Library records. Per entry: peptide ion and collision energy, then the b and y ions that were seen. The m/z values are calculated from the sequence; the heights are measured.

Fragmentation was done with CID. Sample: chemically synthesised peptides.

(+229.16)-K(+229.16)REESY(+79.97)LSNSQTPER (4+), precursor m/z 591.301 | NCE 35
• (175.119, 2) <y1>
• (201.111, 5) <y3++>
• (251.635, 4) <y4++>
• (304.162, 3) <y2>
• (315.664, 3) <y5++>
• (334.543, 7) <b4+++>
• (359.180, 5) <y6++>
• (363.554, 3) <b5+++>
• (372.268, 2) <b2++>
• (401.214, 72) <y3>
• (416.201, 3) <y7++>
• (436.790, 2) <b3++>
• (444.564, 25) <b6+++>
• (459.717, 2) <y8++>
• (482.258, 53) <b7+++>
• (501.311, 3) <b4++>
• (502.262, 82) <y4>
• (511.269, 43) <b8+++>
• (516.259, 2) <y9++>
• (544.827, 3) <b5++>
• (549.283, 72) <b9+++>
• (578.294, 100) <b10+++>
• (620.980, 89) <b11+++>
• (630.321, 33) <y5>
• (637.774, 5) <y10++>
• (654.663, 75) <b12+++>
• (666.342, 13) <b6++>
• (681.290, 2) <y11++>
• (717.353, 22) <y6>
• (722.884, 46) <b7++>
• (730.028, 6) <b14+++>
• (766.400, 36) <b8++>
• (823.421, 74) <b9++>
• (831.396, 11) <y7>
• (866.937, 15) <b10++>
• (918.428, 4) <y8>
• (930.966, 11) <b11++>
• (981.490, 4) <b12++>

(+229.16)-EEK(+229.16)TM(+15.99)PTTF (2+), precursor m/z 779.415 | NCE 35
• (267.134, 6) <y2>
• (359.213, 17) <b1>
• (465.234, 32) <y4>
• (473.784, 30) <b4++>
• (488.255, 28) <b2>
• (535.791, 1) <y7++>
• (547.302, 86) <b5++>
• (595.828, 7) <b6++>
• (600.313, 11) <y8++>
• (612.270, 4) <y5>
• (646.352, 76) <b7++>
• (696.876, 100) <b8++>
• (713.317, 3) <y6>
• (845.513, 15) <b3>
• (946.561, 17) <b4>
• (1070.575, 14) <y7>
• (1093.596, 49) <b5>
• (1199.618, 10) <y8>

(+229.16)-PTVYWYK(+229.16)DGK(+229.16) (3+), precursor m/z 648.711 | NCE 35
• (376.276, 7) <y1>
• (428.271, 7) <b2>
• (433.297, 57) <y2>
• (453.295, 6) <y4++>
• (527.339, 10) <b3>
• (534.826, 15) <y5++>
• (548.324, 20) <y3>
• (627.866, 33) <y6++>
• (690.402, 14) <b4>
• (698.905, 8) <b7++>
• (709.398, 28) <y7++>
• (756.419, 100) <b8++>
• (758.932, 12) <y8++>
• (784.929, 5) <b9++>
• (809.456, 7) <y9++>
• (876.482, 5) <b5>
• (905.582, 4) <y4>
• (1039.545, 4) <b6>
• (1068.645, 3) <y5>
• (1254.725, 2) <y6>
• (1417.788, 1) <y7>

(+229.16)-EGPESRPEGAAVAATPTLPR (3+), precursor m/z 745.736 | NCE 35
• (272.172, 4) <y2>
• (342.706, 1) <y6++>
• (359.213, 10) <b1>
• (385.256, 2) <y3>
• (413.743, 1) <y8++>
• (416.234, 7) <b2>
• (443.235, 23) <b6++>
• (463.277, 1) <y9++>
• (486.303, 2) <y4>
• (491.761, 3) <b7++>
• (498.795, 3) <y10++>
• (513.287, 4) <b3>
• (556.283, 43) <b8++>
• (562.825, 1) <y12++>
• (583.356, 18) <y5>
• (584.793, 10) <b9++>
• (620.312, 5) <b10++>
• (627.346, 2) <y13++>
• (642.330, 66) <b4>
• (655.831, 19) <b11++>
• (675.872, 3) <y14++>
• (684.404, 10) <y6>
• (705.365, 32) <b12++>
• (729.362, 25) <b5>
• (753.923, 1) <y15++>
• (755.441, 8) <y7>
• (776.402, 22) <b14++>
• (797.439, 100) <y16++>
• (826.478, 36) <y8>
• (826.926, 23) <b15++>
• (861.960, 2) <y17++>
• (885.463, 3) <b6>
• (910.487, 10) <y18++>
• (925.547, 19) <y9>
• (925.976, 13) <b17++>
• (938.997, 41) <y19++>
• (982.516, 12) <b7>
• (996.584, 7) <y10>
• (1031.044, 9) <b19++>
• (1067.621, 3) <y11>
• (1124.642, 19) <y12>
• (1253.685, 1) <y13>
• (1310.654, 1) <b11>
• (1350.738, 13) <y14>
• (1652.844, 1) <b15>

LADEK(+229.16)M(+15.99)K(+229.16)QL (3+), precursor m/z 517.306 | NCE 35
• (185.128, 6) <b2>
• (260.160, 11) <y2>
• (300.155, 8) <b3>
• (382.731, 5) <y4++>
• (393.732, 12) <b5++>
• (429.198, 8) <b4>
• (561.359, 29) <y5++>
• (617.418, 25) <y3>
• (625.881, 18) <y6++>
• (645.878, 100) <b7++>
• (683.394, 63) <y7++>
• (709.908, 6) <b8++>
• (718.913, 11) <y8++>
• (764.454, 12) <y4>
• (786.456, 5) <b5>

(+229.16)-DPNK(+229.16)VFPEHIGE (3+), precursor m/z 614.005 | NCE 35
• (205.082, 2) <y2>
• (318.166, 3) <y3>
• (345.197, 20) <b1>
• (455.225, 5) <y4>
• (457.279, 7) <b4++>
• (506.813, 25) <b5++>
• (580.347, 61) <b6++>
• (628.874, 3) <b7++>
• (681.320, 13) <y6>
• (693.395, 100) <b8++>
• (748.409, 30) <y11++>
• (761.925, 80) <b9++>
• (828.389, 3) <y7>